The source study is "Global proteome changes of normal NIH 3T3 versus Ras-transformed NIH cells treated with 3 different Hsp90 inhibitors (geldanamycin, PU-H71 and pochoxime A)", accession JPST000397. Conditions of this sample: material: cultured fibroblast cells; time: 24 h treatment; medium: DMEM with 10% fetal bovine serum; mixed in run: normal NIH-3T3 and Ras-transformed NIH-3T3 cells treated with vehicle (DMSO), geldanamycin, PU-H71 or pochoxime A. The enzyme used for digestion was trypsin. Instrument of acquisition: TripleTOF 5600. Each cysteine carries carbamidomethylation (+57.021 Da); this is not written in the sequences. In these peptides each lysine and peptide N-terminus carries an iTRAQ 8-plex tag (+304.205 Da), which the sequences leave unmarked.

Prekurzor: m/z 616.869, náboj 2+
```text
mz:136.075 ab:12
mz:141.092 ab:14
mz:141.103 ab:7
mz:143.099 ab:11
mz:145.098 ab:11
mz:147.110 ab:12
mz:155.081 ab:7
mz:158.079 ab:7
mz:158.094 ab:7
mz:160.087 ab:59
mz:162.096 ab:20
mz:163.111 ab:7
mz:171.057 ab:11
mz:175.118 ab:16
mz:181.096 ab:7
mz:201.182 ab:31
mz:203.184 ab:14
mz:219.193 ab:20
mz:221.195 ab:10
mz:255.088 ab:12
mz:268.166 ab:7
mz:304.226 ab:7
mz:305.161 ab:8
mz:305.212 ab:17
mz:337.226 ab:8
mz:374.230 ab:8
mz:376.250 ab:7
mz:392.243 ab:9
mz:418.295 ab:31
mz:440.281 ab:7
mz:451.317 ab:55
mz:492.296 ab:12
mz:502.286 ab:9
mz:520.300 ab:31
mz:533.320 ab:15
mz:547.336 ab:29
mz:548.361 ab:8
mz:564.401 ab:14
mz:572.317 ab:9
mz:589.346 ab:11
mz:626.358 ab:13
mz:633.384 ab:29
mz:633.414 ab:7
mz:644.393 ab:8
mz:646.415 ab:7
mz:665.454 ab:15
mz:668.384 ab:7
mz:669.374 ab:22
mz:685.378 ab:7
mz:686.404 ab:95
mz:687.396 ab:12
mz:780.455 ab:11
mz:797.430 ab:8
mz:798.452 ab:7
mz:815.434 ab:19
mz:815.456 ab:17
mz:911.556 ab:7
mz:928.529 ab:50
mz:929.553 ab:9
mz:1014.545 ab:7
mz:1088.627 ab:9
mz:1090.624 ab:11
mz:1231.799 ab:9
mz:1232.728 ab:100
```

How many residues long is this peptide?
Its length is 8 residues.

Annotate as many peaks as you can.
y1-NH3: 158.094
y1: 175.118
internal PGL: 268.166
y2-NH3: 305.161
whole tag: 305.212
b1: 418.295
y4: 492.296
b2: 547.336
y5-NH3: 572.317
y5: 589.346
b3: 644.393
y6-NH3: 669.374
y6: 686.404
b5-H2O: 780.455
y7-H2O: 797.430
b5: 798.452
y7: 815.434
b6: 911.556
parent: 1232.728

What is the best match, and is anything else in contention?
IEPPGLFR
Confidence: 0.99

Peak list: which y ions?
y1, y4, y5, y6 and y7.

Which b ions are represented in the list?
b1, b2, b3, b5 and b6.